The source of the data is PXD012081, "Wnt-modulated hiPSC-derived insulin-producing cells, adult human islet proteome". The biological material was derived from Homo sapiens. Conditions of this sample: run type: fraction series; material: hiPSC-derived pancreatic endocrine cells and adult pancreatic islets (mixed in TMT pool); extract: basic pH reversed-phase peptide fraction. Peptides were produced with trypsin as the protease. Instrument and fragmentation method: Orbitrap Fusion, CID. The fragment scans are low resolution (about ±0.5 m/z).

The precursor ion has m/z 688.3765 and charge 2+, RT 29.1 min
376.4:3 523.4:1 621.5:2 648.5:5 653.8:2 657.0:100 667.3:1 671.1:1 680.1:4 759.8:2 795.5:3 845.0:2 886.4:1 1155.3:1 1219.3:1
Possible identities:
* [+229.1629]-NM[+15.9949]AQYFK[+229.1629], strong, 90%
Mods: a TMT 6/10/11-plex tag on the N-terminus, oxidation on M2 and a TMT 6/10/11-plex tag on K7; Bond coverage: 2 of 6; From protein: 1-phosphatidylinositol 4,5-bisphosphate phosphodiesterase gamma-1 (PLCG1, P19174); Position in protein: 424-430; Taxon: Homo sapiens; Observed mass: 1374.738 Da; Order not shown by the fragments: N1-Y5
What each peak is: y1 376.4 | y2 523.4